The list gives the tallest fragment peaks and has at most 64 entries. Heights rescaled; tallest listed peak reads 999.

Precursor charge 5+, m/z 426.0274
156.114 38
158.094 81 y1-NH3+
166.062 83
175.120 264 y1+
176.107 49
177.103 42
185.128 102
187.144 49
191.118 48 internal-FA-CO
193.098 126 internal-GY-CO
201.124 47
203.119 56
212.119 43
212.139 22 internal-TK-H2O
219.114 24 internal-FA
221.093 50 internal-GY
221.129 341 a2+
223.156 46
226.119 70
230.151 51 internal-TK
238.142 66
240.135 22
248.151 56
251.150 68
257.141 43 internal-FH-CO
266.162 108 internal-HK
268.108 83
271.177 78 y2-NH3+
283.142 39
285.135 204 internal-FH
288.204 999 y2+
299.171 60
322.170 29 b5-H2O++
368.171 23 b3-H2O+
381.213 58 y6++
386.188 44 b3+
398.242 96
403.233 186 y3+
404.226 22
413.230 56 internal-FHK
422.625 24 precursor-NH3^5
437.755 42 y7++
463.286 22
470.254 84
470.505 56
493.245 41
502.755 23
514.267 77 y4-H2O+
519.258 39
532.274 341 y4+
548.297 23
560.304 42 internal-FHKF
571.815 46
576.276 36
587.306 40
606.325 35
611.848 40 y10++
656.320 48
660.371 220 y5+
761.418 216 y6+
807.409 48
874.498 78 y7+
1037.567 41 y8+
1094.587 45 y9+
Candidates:
1. TFHKFAGDKGYLTKEDLR (0.99)
Calculated mass: 2125.0956 Da
Precursor mass error: +2.3 ppm
Intensity explained: 70%
Cleavages seen: 11 of 17
Protein match: Protein S100-A10 (S100A10, P60903)
Residues: 15-32
Species: Homo sapiens
Order not fixed by the main ion series: T1-H3, K4-D8

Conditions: In terms of species, the sample is from Homo sapiens. Experimental condition: material: cultured colon cancer cells; method: Q Exactive LC-MS/MS. The peptide ions were fragmented by HCD.